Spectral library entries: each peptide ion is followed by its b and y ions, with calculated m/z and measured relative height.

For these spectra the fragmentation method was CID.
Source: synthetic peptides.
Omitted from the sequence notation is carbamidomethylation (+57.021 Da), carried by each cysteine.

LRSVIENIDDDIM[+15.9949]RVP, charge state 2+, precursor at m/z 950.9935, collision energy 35
270.192 1 b2
357.224 1 b3
371.240 2 y3
456.293 2 b4
488.724 1 y8 2+
518.276 1 y4
520.790 1 b9 2+
545.266 1 y9 2+
569.377 7 b5
578.304 1 b10 2+
631.360 43 y5
698.420 24 b6
746.387 60 y6
765.877 2 b13 2+
812.462 36 b7
816.401 1 y14 2+
843.928 53 b14 2+
861.413 90 y7
893.462 71 b15 2+
894.451 22 y15 2+
925.547 7 b8
976.440 3 y8
1040.573 100 b9
1089.525 1 y9
1155.600 96 b10
1203.567 11 y10
1270.627 84 b11
1332.610 2 y11
1383.711 6 b12
1445.694 2 y12
1530.747 2 b13
1544.762 1 y13
1631.795 2 y14

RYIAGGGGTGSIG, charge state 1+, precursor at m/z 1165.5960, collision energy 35
433.256 9 b3
434.225 1 y5
491.246 3 y6
504.293 19 b4
548.267 1 y7
561.314 18 b5
605.289 3 y8
618.336 17 b6
662.310 5 y9
675.357 24 b7
732.379 16 b8
733.348 32 y10
833.426 23 b9
846.432 15 y11
890.448 34 b10
977.480 85 b11
1009.495 11 y12
1090.564 100 b12

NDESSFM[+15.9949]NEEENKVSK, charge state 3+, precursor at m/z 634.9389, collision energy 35
230.077 8 b2
231.158 2 y4 2+
234.145 1 y2
288.179 1 y5 2+
333.213 1 y3
359.120 6 b3
417.222 1 y7 2+
446.152 2 b4
461.308 1 y4
533.184 1 b5
538.765 2 y9 2+
575.351 1 y5
612.282 9 y10 2+
680.252 1 b6
685.816 17 y11 2+
704.394 1 y6
729.332 21 y12 2+
772.849 81 y13 2+
833.436 1 y7
835.336 1 b14 2+
837.370 100 y14 2+
878.852 1 b15 2+
894.883 17 y15 2+
941.331 1 b8
962.479 1 y8
1070.373 1 b9
1076.522 1 y9
1199.416 1 b10
1223.557 1 y10
1328.458 1 b11
1442.501 1 b12

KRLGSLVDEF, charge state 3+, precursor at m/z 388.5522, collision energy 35
143.105 1 b2 2+
166.086 10 y1
228.158 1 b4 2+
285.203 1 b2
295.129 1 y2
328.216 1 b6 2+
377.750 4 b7 2+
398.287 1 b3
410.156 1 y3
435.264 4 b8 2+
455.309 1 b4
499.785 100 b9 2+
509.224 1 y4
542.341 1 b5
622.308 1 y5
655.425 1 b6
754.493 1 b7
766.362 1 y7
869.520 1 b8